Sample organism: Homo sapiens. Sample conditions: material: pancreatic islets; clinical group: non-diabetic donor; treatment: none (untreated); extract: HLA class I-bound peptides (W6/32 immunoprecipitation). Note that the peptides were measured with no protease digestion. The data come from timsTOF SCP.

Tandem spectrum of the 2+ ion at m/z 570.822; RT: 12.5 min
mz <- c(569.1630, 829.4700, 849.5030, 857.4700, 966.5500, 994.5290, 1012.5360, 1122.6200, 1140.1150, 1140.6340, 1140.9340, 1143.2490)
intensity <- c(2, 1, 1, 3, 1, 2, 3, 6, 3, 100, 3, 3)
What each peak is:
y7: 849.5030
b7: 857.4700
b8 +H: 994.5290
a7: 829.4700
prec: 1140.6340
Likeliest peptide: YQARPQLHK
Certainty: probable, 90%
Formula: C51H81N17O13; Theoretical neutral mass: 1139.6200 Da; Cleavages seen: 3 of 8; Protein match: E3 ubiquitin/ISG15 ligase TRIM25 (TRIM25, Q14258); Organism: Homo sapiens